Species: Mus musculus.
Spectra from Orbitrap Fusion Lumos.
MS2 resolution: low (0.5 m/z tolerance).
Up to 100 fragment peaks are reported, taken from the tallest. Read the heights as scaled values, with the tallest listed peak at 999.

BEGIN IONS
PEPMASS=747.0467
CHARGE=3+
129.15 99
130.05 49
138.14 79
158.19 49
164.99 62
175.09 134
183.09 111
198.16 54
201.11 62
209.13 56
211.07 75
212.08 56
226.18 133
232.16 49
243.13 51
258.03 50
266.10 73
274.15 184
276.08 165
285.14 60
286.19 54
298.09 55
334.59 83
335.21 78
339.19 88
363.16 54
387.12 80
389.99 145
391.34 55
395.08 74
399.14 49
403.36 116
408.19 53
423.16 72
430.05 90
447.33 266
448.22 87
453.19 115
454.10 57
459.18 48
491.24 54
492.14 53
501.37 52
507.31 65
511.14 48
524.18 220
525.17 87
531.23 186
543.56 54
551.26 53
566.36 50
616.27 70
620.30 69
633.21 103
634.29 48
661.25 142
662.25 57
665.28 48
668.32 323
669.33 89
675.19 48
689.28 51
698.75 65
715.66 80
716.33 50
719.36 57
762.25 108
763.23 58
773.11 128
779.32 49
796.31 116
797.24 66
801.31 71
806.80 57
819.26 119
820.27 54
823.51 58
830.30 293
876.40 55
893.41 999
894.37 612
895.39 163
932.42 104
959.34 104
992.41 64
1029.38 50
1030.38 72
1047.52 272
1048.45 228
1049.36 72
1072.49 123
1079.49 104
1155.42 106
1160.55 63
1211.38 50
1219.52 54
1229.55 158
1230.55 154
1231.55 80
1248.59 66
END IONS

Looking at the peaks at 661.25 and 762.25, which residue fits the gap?
The gap equals 101.00 and corresponds to threonine (T), which has a residue mass of 101.05.

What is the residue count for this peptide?
Number of residues: 20.

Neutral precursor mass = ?
The value is 2238.118 Da, the product of (m/z − 1.00728) and 3.

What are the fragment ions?
175.09  y1 +R
274.15  y2 +V
531.23  y4 +QE
266.10  y4 2+
668.32  y5 +H
334.59  y5 2+
796.31  y6 +Q
893.41  y7 +P
447.33  y7 2+
992.41  y8 +V
1079.49  y9 +S
211.07  b2 +(-17.03)-QV
339.19  b3 +Q
453.19  b4 +N
661.25  b6 +AH
762.25  b7 +T
819.26  b8 +G
932.42  b9 +L
1047.52  b10 +D
1160.55  b11 +L
779.32  y6-NH3
876.40  y7-NH3
801.31  b8-H2O
1030.38  b10-NH3
1229.55  b12-H2O
183.09  a2
524.18  b5 or b10 2+
662.25  b6 isotope
669.33  y5 isotope
763.23  b7 isotope
797.24  y6 isotope
820.27  b8 isotope
894.37  y7 isotope
1048.45  b10 isotope
1230.55  b12-H2O isotope

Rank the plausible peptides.
(-17.03)-QVQNAHTGLDLSVPQHQEVR
ID confidence: secure, 99%

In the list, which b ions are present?
b2, b3, b4, b6, b7, b8, b9, b10 and b11.